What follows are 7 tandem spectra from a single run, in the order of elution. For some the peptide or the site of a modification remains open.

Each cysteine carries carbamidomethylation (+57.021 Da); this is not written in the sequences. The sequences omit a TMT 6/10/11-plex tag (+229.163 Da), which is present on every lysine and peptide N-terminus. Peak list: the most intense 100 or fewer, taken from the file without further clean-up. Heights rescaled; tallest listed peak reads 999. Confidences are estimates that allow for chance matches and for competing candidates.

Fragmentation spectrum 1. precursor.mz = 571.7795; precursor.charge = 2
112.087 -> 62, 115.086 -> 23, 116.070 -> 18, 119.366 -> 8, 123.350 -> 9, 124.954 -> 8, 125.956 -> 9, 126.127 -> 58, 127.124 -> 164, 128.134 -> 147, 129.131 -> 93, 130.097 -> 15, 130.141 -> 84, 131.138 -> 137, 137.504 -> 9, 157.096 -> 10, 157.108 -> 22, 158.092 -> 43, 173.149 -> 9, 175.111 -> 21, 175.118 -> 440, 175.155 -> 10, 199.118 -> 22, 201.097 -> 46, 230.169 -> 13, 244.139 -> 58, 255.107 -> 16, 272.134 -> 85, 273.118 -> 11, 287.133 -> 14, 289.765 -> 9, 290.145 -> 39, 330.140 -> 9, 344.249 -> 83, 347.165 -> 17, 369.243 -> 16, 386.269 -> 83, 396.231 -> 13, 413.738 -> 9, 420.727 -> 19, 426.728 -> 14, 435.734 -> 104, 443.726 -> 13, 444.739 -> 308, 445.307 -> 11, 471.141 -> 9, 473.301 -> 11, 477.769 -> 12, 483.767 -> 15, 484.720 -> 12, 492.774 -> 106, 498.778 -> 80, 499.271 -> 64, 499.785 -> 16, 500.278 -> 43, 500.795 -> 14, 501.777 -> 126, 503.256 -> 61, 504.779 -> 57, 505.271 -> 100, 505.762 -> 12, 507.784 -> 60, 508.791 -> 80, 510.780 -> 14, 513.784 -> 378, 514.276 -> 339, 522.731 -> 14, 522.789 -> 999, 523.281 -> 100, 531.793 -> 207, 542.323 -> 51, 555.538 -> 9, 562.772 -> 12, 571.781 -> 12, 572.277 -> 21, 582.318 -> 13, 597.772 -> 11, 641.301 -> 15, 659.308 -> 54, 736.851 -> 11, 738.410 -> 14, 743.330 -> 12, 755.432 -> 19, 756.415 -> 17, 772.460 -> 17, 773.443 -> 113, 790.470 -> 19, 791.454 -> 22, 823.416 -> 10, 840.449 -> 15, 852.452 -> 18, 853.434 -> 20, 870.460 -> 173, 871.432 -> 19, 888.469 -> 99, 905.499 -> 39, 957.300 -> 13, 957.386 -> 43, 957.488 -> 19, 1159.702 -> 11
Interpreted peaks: [(175.118, "y1"), (290.145, "y2"), (347.165, "y3"), (503.256, "y5"), (386.269, "b1"), (473.301, "b2"), (484.720, "b7++"), (157.108, "y1-H2O"), (158.092, "y1-NH3"), (272.134, "y2-H2O"), (273.118, "y2-NH3"), (330.140, "y3-NH3"), (659.308, "y7-H3PO4"), (542.323, "b3-H3PO4"), (755.432, "b6-H3PO4"), (870.460, "b7-H3PO4"), (435.734, "b7-H3PO4++"), (445.307, "a2"), (522.789, "parent-H3PO4++"), (562.772, "parent-H2O++"), (571.781, "parent++"), (157.096, "GV internal"), (112.087, "R-NH3 immonium"), (230.169, "whole tag"), (126.127, "reporter"), (127.124, "reporter"), (128.134, "reporter"), (129.131, "reporter"), (130.141, "reporter"), (131.138, "reporter")]
Top candidate: RSS[+79.9663]GVGDR 0.95

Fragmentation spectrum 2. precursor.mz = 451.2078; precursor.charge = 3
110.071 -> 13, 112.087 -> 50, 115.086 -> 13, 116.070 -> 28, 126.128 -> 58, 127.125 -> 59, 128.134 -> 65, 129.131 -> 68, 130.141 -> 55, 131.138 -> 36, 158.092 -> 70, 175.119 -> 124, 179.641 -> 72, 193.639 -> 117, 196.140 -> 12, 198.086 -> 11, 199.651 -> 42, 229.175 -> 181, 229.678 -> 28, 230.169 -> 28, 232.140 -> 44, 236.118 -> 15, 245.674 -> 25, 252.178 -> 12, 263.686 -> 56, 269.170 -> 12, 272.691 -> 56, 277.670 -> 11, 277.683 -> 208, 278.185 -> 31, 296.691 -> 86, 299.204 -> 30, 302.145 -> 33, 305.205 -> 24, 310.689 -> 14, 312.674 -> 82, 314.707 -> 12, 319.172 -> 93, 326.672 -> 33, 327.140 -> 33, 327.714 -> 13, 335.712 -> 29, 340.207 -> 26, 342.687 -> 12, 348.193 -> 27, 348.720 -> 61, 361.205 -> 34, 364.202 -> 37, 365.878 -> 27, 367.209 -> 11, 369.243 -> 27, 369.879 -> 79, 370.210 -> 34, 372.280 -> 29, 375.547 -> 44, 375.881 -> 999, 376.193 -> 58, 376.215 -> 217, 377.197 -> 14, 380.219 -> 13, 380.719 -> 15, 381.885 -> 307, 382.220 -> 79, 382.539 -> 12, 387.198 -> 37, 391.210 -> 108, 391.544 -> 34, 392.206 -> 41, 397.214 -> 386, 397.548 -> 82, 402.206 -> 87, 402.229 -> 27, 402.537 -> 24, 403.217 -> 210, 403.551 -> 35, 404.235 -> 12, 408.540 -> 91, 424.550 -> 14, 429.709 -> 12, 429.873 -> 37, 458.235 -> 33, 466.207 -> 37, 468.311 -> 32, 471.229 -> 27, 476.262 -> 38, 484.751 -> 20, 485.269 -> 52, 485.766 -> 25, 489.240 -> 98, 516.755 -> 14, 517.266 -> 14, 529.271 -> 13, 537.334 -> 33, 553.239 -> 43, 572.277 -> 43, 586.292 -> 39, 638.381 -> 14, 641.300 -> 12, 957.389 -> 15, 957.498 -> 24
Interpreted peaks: [(175.119, "y1"), (232.140, "y2"), (319.172, "y3"), (466.207, "y4"), (553.239, "y5"), (193.639, "b1++"), (326.672, "b3++"), (158.092, "y1-NH3"), (302.145, "y3-NH3"), (402.206, "y4-CH4SO"), (489.240, "y5-CH4SO"), (468.311, "b2-NH3"), (277.683, "b3-H3PO4++"), (429.873, "parent-CH4SO+++"), (112.087, "R-NH3 immonium"), (230.169, "whole tag"), (126.128, "reporter"), (127.125, "reporter"), (128.134, "reporter"), (129.131, "reporter"), (130.141, "reporter"), (131.138, "reporter"), (278.185, "b3-H3PO4++ iso1")]
Top candidate: RVS[+79.9663]M[+15.9949]SM[+15.9949]SGR 0.99

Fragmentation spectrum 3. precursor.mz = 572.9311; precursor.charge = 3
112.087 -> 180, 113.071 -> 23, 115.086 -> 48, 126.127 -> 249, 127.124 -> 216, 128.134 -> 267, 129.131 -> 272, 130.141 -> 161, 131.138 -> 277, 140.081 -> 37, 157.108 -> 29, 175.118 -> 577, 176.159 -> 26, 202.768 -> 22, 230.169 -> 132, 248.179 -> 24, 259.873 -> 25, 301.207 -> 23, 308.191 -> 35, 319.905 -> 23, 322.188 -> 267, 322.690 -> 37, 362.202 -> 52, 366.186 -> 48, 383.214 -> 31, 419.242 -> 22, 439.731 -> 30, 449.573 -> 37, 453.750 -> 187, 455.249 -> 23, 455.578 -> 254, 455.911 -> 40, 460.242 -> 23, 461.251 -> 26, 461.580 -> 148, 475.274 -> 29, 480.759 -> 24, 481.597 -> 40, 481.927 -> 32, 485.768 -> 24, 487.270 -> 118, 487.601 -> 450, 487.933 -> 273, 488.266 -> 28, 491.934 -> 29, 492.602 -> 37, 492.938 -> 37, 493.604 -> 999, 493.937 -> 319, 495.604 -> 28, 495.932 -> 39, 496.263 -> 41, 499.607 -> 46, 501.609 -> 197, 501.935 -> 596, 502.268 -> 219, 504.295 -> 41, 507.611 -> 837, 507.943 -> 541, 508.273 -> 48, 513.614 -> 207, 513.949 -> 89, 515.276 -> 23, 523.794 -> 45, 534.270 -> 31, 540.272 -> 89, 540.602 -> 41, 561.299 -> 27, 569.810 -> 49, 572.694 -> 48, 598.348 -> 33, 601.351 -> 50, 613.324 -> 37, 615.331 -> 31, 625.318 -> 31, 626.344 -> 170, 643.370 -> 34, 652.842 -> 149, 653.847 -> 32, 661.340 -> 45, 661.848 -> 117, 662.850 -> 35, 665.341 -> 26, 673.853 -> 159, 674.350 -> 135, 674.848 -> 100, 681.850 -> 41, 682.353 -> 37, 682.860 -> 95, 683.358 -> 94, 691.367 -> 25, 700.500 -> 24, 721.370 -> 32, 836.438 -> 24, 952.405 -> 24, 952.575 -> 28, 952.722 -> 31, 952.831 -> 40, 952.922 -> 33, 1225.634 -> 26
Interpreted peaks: [(175.118, "y1"), (475.274, "y4"), (301.207, "b1"), (487.270, "b3"), (643.370, "b4"), (322.188, "b4++"), (419.242, "b6++"), (157.108, "y1-H2O"), (615.331, "y6-H3PO4"), (626.344, "b4-NH3"), (362.202, "b5-NH3++"), (453.750, "b7-H3PO4++"), (540.272, "parent-H3PO4+++"), (112.087, "R-NH3 immonium"), (230.169, "whole tag"), (126.127, "reporter"), (127.124, "reporter"), (128.134, "reporter"), (129.131, "reporter"), (130.141, "reporter"), (131.138, "reporter"), (322.690, "b4++ iso1"), (540.602, "parent-H3PO4+++ iso1")]
Top candidate: AGERPPS[+79.9663]AS[+79.9663]GSRR 0.70 or AGERPPS[+79.9663]ASGS[+79.9663]RR 0.25

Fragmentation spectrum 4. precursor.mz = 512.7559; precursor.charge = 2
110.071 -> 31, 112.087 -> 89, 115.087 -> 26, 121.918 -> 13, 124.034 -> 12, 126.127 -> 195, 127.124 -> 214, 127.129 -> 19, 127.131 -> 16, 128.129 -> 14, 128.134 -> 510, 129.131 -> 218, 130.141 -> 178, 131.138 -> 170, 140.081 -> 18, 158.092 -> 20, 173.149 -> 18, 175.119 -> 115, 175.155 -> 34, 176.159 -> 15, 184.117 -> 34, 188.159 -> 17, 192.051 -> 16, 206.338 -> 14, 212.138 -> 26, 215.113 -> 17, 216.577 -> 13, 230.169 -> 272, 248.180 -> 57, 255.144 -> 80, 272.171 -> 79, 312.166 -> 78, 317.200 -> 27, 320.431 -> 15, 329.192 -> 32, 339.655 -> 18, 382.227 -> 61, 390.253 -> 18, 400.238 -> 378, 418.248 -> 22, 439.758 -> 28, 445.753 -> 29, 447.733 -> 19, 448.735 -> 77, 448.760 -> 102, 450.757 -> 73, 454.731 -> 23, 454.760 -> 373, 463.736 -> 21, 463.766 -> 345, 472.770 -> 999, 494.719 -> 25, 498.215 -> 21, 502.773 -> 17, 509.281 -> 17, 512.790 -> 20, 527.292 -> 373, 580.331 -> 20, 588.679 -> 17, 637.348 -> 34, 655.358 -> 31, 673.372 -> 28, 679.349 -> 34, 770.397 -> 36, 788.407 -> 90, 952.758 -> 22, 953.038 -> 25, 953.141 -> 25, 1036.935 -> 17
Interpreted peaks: [(175.119, "y1"), (272.171, "y2"), (329.192, "y3"), (527.292, "y5"), (317.200, "b1"), (498.215, "b2"), (158.092, "y1-NH3"), (255.144, "y2-NH3"), (312.166, "y3-NH3"), (509.281, "y5-H2O"), (400.238, "b2-H3PO4"), (655.358, "b5-H3PO4"), (463.766, "parent-H3PO4++"), (112.087, "R-NH3 immonium"), (230.169, "whole tag"), (126.127, "reporter"), (127.124, "reporter"), (127.129, "reporter"), (127.131, "reporter"), (128.129, "reporter"), (128.134, "reporter"), (129.131, "reporter"), (130.141, "reporter"), (131.138, "reporter")]
Top candidate: ST[+79.9663]PTGPR 0.98

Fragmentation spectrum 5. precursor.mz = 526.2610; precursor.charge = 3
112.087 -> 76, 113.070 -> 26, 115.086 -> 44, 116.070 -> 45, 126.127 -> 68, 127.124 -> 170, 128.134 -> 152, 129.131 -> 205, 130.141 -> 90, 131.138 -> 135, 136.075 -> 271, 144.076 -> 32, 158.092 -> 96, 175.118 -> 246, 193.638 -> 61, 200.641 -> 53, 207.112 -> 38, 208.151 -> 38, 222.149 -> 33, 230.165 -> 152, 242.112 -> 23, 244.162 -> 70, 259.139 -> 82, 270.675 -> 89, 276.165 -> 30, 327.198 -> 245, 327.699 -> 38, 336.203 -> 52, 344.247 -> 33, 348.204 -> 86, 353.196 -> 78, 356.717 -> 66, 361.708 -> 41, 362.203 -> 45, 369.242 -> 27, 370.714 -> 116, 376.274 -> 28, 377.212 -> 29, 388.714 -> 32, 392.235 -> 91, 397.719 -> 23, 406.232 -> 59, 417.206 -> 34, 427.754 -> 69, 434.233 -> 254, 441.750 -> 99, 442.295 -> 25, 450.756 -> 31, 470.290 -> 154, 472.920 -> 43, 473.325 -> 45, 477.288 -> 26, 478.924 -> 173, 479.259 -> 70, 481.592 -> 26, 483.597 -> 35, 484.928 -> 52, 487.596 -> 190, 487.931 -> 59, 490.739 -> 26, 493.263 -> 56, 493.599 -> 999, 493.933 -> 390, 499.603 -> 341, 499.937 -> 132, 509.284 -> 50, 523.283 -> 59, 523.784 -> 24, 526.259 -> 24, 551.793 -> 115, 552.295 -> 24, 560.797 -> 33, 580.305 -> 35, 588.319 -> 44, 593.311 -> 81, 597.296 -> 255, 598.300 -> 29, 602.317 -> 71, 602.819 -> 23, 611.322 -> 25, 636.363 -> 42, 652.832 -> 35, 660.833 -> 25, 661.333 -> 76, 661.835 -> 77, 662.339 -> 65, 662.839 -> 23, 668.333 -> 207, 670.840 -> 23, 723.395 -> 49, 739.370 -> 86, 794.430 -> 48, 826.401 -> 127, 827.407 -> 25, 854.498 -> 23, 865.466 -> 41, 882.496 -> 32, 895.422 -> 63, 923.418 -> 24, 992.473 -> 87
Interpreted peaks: [(175.118, "y1"), (276.165, "y2"), (377.212, "y3"), (434.233, "y4"), (597.296, "y5"), (668.333, "y6"), (739.370, "y7"), (826.401, "y8"), (193.638, "b1++"), (244.162, "b2++"), (490.739, "b7++"), (158.092, "y1-NH3"), (259.139, "y2-NH3"), (417.206, "y4-NH3"), (895.422, "y9-H3PO4"), (992.473, "y10-H3PO4"), (470.290, "b2-NH3"), (327.198, "b4-H3PO4++"), (370.714, "b5-H3PO4++"), (406.232, "b6-H3PO4++"), (882.496, "b7-H3PO4"), (441.750, "b7-H3PO4++"), (523.283, "b8-H3PO4++"), (551.793, "b9-H3PO4++"), (602.317, "b10-H3PO4++"), (493.599, "parent-H3PO4+++"), (526.259, "parent+++"), (112.087, "R-NH3 immonium"), (136.075, "Y immonium"), (126.127, "reporter"), (127.124, "reporter"), (128.134, "reporter"), (129.131, "reporter"), (130.141, "reporter"), (131.138, "reporter"), (327.699, "b4-H3PO4++ iso1"), (493.933, "parent-H3PO4+++ iso1"), (523.784, "b8-H3PO4++ iso1"), (552.295, "b9-H3PO4++ iso1"), (598.300, "y5 iso1"), (602.819, "b10-H3PO4++ iso1"), (827.407, "y8 iso1")]
Top candidate: RTPS[+79.9663]SAAYGTTR 0.95

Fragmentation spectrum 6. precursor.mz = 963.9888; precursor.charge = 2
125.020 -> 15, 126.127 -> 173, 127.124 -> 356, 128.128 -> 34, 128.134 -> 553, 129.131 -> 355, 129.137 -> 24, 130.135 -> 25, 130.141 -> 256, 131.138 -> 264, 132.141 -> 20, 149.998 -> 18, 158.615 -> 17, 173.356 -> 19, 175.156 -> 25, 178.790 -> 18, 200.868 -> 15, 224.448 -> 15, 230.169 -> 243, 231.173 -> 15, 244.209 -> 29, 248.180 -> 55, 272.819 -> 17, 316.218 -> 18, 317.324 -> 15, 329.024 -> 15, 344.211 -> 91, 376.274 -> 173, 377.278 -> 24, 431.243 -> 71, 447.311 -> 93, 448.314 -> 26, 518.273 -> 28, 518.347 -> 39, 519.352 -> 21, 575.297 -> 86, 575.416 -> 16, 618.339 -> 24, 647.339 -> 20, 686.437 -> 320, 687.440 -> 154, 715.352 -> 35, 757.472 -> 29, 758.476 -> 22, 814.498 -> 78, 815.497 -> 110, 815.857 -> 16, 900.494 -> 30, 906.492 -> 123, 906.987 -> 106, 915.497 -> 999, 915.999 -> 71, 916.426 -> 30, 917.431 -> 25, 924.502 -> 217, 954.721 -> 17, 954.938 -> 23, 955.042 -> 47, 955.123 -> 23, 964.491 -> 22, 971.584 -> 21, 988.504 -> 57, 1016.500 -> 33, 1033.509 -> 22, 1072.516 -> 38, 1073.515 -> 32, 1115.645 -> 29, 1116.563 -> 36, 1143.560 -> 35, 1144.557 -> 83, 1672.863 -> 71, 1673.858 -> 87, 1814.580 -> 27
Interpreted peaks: [(376.274, "y1"), (447.311, "y2"), (518.347, "y3"), (686.437, "y5"), (757.472, "y6"), (814.498, "y7"), (344.211, "b1"), (431.243, "b2"), (518.273, "b3"), (575.297, "b4"), (715.352, "b6-H3PO4"), (916.426, "b9-H3PO4"), (1072.516, "b11-H3PO4"), (1143.560, "b12-H3PO4"), (316.218, "a1"), (230.169, "whole tag"), (126.127, "reporter"), (127.124, "reporter"), (128.128, "reporter"), (128.134, "reporter"), (129.131, "reporter"), (129.137, "reporter"), (130.135, "reporter"), (130.141, "reporter"), (131.138, "reporter"), (132.141, "reporter iso1"), (231.173, "whole tag iso1"), (377.278, "y1 iso1"), (448.314, "y2 iso1"), (519.352, "y3 iso1"), (687.440, "y5 iso1"), (758.476, "y6 iso1"), (917.431, "b9-H3PO4 iso1"), (1073.515, "b11-H3PO4 iso1")]
Top candidate: NSSGAS[+79.9663]GSGVGAPAAAK 0.60 or NSSGASGS[+79.9663]GVGAPAAAK 0.35

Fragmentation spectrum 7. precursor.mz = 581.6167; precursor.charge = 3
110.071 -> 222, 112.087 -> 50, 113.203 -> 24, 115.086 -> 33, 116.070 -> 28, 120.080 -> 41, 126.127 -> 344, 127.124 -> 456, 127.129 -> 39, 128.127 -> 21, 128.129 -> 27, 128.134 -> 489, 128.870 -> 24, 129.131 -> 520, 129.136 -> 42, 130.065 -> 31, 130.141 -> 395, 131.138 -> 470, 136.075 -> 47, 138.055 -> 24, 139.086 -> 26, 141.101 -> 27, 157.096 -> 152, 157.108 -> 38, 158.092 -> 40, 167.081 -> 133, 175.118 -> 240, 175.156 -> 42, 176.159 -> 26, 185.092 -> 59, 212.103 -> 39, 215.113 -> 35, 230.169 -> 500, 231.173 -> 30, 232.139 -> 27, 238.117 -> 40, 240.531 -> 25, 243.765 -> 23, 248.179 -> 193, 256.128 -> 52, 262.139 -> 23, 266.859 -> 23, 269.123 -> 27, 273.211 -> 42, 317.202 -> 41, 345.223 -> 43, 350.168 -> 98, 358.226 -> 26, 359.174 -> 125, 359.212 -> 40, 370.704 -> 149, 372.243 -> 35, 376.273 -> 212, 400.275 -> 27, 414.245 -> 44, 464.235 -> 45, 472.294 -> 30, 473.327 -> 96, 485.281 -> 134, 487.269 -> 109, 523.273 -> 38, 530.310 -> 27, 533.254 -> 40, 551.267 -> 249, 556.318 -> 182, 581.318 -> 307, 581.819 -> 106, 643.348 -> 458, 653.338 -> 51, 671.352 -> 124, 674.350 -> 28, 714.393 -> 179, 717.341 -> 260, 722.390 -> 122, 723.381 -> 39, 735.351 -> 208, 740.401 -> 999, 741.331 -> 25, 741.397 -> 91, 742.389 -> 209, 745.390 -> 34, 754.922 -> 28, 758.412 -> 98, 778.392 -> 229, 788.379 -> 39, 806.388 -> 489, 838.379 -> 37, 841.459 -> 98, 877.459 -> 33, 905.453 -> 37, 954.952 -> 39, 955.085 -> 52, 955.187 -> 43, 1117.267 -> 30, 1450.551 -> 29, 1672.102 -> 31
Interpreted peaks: [(175.118, "y1"), (232.139, "y2"), (345.223, "y3"), (741.331, "y7"), (838.379, "y8"), (317.202, "b1"), (464.235, "b2"), (551.267, "b3"), (735.351, "b5"), (806.388, "b6"), (905.453, "b7"), (157.108, "y1-H2O"), (158.092, "y1-NH3"), (215.113, "y2-NH3"), (414.245, "y4-H3PO4"), (485.281, "y5-H3PO4"), (556.318, "y6-H3PO4"), (643.348, "y7-H3PO4"), (740.401, "y8-H3PO4"), (370.704, "y8-H3PO4++"), (487.269, "b3-CH4SO"), (533.254, "b3-H2O"), (671.352, "b5-CH4SO"), (717.341, "b5-H2O"), (742.389, "b6-CH4SO"), (788.379, "b6-H2O"), (841.459, "b7-CH4SO"), (523.273, "a3"), (778.392, "a6"), (877.459, "a7"), (157.096, "SP-CO internal"), (167.081, "SP-H2O internal"), (185.092, "SP internal"), (238.117, "PSA-H2O internal"), (256.128, "PSA internal"), (112.087, "R-NH3 immonium"), (230.169, "whole tag"), (126.127, "reporter"), (127.124, "reporter"), (127.129, "reporter"), (128.127, "reporter"), (128.129, "reporter"), (128.134, "reporter"), (129.131, "reporter"), (129.136, "reporter"), (130.141, "reporter"), (131.138, "reporter"), (231.173, "whole tag iso1")]
Top candidate: SM[+15.9949]SPSAVPSAAS[+79.9663]LGR 0.99

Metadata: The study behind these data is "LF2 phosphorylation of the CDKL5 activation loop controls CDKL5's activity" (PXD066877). Sample: Chlamydomonas reinhardtii. The study asks how the kinase CDKL5 (LF5) is activated by LF2 and how its loss changes cilia in Chlamydomonas. Purified flagella from wild type and lf5 mutant cells, along with CDKL5 mutant and rescued strains, were compared by TMT-labelled proteomics and phosphoproteomics. Each run holds a TMT mix of several strains. Protein cleavage by trypsin. Fragment ions were generated by HCD.